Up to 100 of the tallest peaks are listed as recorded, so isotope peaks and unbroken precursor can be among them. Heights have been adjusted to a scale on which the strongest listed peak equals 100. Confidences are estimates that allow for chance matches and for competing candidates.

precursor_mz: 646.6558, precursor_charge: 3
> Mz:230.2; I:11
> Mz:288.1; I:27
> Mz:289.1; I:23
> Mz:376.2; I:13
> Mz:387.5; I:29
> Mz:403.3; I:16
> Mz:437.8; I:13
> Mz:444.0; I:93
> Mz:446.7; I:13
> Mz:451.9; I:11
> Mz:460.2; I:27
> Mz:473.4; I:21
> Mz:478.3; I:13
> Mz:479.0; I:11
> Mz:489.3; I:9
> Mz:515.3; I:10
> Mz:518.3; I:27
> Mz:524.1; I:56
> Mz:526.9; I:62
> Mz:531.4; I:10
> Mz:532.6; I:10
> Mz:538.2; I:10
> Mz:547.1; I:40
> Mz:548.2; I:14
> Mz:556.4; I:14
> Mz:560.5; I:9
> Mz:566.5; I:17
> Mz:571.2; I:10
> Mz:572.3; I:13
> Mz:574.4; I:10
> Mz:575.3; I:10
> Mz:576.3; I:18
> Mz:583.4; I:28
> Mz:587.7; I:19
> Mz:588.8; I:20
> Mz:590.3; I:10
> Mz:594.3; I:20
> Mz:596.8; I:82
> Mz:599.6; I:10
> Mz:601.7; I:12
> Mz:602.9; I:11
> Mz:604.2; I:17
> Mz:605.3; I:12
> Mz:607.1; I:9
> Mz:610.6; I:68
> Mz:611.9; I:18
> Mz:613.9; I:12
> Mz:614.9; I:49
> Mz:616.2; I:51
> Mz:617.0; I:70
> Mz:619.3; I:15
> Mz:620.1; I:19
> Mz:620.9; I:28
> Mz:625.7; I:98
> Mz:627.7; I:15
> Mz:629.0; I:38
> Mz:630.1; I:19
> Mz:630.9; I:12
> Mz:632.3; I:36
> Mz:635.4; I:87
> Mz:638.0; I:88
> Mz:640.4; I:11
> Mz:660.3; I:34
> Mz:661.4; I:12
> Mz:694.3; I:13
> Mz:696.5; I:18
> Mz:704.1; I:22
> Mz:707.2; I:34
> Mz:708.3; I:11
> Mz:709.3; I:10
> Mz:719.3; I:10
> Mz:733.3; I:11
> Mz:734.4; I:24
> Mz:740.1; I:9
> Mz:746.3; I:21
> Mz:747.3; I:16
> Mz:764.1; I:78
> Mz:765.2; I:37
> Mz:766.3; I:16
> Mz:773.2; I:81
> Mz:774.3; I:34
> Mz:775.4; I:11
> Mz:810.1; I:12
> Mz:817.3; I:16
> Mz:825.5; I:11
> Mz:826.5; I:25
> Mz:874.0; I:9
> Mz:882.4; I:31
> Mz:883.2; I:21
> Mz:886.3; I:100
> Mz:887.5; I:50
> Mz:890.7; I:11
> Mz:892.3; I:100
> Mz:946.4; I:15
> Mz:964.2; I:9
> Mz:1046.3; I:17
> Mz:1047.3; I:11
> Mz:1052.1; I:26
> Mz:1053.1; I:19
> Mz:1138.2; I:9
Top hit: (tmt)-TSLELLC(cam)QGC(cam)SGDIR
Estimated confidence: 0.90
Competing matches: none in contention
Modified residues: a TMT 6/10/11-plex tag on the N-terminus, carbamidomethylation on C7 and carbamidomethylation on C10; Molecular formula: C76[13C]4H137N22[15N]O28S2; Calculated monoisotopic mass: 1936.9549 Da; Mass error: -4.8 ppm; Matched intensity: 34%; Bonds covered: 10 of 14; Protein match: Cell cycle checkpoint protein RAD17 (RAD17, O75943); Position in protein: 320-334; Protein's organism: Homo sapiens; Measured neutral mass: 1936.946 Da; Order not fixed by the main ion series: T1-E4, G12-D13
What each peak is: y2 = 288.1 | y8++ = 446.7 | y4 = 460.2 | b7++ = 524.1 | y9++ = 526.9 | y5 = 547.1 | y5 isotope = 548.2 | y10++ = 583.4 | b8++ = 587.7 | b9++ = 616.2 | b4 = 660.3 | b4 isotope = 661.4 | b10++ = 696.5 | y6 = 707.2 | y6 isotope = 708.3 | y7 = 764.1 | y7 isotope = 765.2 | b5 = 773.2 | b5 isotope = 774.3 | b14++ = 882.4 | b6 = 886.3 | y8 = 892.3

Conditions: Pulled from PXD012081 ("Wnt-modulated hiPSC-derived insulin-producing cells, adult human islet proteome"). The sample was prepared from Homo sapiens. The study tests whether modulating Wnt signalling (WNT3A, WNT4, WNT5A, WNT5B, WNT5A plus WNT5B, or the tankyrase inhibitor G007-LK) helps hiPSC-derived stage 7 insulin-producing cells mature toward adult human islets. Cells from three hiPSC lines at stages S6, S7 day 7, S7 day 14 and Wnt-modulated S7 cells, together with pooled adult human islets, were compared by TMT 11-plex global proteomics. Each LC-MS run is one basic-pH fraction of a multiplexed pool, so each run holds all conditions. Sample details: run type: fraction series; material: hiPSC-derived pancreatic endocrine cells and adult pancreatic islets (mixed in TMT pool); extract: basic pH reversed-phase peptide fraction. Protein digestion was performed with trypsin. The instrument was Orbitrap Fusion, and the fragmentation method was CID. The fragment scans are low resolution (about ±0.5 m/z).